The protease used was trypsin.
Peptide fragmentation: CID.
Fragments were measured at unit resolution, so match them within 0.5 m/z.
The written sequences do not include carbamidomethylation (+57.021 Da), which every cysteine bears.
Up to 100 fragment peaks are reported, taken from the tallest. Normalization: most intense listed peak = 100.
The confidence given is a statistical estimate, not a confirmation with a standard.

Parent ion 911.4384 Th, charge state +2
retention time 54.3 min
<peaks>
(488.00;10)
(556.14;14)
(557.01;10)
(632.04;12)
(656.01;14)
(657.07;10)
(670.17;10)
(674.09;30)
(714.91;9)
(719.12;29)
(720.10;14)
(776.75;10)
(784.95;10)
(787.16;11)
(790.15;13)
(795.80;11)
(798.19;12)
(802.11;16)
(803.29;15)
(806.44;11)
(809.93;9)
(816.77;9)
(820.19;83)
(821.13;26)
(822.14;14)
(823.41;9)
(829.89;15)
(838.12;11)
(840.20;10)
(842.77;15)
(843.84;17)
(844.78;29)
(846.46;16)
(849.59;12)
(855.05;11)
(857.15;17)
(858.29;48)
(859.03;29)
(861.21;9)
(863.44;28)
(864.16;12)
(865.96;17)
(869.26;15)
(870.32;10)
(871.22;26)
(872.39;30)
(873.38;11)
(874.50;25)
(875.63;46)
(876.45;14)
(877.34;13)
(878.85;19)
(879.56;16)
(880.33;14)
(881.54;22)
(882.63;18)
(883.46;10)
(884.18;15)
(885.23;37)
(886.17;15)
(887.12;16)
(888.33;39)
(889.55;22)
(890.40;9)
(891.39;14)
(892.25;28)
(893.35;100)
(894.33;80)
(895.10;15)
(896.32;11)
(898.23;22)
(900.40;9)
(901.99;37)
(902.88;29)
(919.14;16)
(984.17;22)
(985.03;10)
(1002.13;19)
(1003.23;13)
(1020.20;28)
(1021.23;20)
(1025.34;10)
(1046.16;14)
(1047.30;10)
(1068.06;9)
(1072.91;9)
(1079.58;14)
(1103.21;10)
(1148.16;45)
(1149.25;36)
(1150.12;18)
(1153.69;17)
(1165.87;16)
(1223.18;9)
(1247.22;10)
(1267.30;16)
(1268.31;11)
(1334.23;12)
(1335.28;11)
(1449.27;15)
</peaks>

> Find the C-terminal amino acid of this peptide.
K, lysine.

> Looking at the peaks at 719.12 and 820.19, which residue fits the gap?
It works out to 101.07, which fits threonine (T) (residue mass 101.05).

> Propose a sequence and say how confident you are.
1. ASDVDSVQTVTSELDGAK, 0.99

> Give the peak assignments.
b5 488.00 | y6 632.04 | b7-H2O 656.01 | b7 674.09 | y7 719.12 | y7 M+1 720.10 | b8 802.11 | y8 820.19 | y8 M+1 821.13 | y17^2 875.63 | b9-H2O 885.23 | precursor-H2O^2 901.99

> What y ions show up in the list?
y6, y7, y8 and y17.

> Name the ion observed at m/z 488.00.
For m/z 488.00, the assignment is b5: the first 5 residues (ASDVD), charge 1+.

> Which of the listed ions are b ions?
b5, b7 and b8.

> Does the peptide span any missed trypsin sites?
Zero missed sites.